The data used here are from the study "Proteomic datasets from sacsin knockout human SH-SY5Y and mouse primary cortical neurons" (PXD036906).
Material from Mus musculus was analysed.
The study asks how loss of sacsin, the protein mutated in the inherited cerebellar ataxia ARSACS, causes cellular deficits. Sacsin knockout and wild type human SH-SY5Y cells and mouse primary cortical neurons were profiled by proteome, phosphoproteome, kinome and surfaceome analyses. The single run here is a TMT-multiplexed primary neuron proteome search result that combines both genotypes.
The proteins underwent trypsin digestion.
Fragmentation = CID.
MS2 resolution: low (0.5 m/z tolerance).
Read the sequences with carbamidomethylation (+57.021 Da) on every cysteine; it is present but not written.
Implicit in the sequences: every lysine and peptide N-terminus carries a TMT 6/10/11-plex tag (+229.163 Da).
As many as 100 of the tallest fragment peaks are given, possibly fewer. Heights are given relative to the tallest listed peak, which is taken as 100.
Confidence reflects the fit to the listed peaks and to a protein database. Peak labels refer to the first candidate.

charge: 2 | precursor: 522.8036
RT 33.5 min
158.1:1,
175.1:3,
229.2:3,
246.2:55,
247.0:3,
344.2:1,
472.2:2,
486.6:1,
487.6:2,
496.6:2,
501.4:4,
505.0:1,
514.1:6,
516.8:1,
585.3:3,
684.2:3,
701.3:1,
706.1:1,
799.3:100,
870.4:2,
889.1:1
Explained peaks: 175.1 -> y1, 229.2 -> y2-NH3, 246.2 -> y2, 472.2 -> b3, 585.3 -> b4, 799.3 -> b6
Candidate: NGALVDAR
Certainty: 99%
Elemental formula: C41[13C]4H78N13[15N]O14; Calculated mass: 1043.5926 Da; Mass error: -0.0 ppm; Matched intensity: 84%; Cleavages seen: 4 of 7; Observed mass: 1043.593 Da; Order taken from the database: N1-A3, V5-D6